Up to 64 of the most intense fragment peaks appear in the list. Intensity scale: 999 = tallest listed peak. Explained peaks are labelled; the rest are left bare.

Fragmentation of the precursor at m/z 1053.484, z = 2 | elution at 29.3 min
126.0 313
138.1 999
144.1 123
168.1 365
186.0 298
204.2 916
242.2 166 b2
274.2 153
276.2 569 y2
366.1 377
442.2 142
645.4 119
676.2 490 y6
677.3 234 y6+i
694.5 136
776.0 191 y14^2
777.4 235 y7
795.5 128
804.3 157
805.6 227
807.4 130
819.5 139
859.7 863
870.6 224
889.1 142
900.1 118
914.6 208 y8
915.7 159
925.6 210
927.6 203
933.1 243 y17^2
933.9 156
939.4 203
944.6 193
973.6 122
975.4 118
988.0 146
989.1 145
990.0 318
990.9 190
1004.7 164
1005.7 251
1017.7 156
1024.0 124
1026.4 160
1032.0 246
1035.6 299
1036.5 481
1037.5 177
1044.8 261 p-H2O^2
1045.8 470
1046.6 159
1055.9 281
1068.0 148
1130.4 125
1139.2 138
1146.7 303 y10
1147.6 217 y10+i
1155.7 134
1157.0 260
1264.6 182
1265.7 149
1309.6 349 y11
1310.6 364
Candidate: LQAQDAGIYECHTPSTDTR
Assignment confidence: 0.99
Modified residues: none
Molecular formula: C87H136N26O33S
Protein: Immunoglobulin superfamily member 8 (IGSF8, Q969P0)
Organism: Homo sapiens
Measured neutral mass: 2104.953 Da
Order not fixed by the main ion series: L1-Q2, A3-D5, A6-I8, E10-C11, P14-D17, T18-R19

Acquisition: This one is from Homo sapiens. Sample conditions: material: cerebrospinal fluid. Protein digestion was performed with trypsin. Tandem mass spectra were obtained on Orbitrap Fusion Lumos by means of HCD fragmentation. The fragment scans are low resolution (about ±0.5 m/z).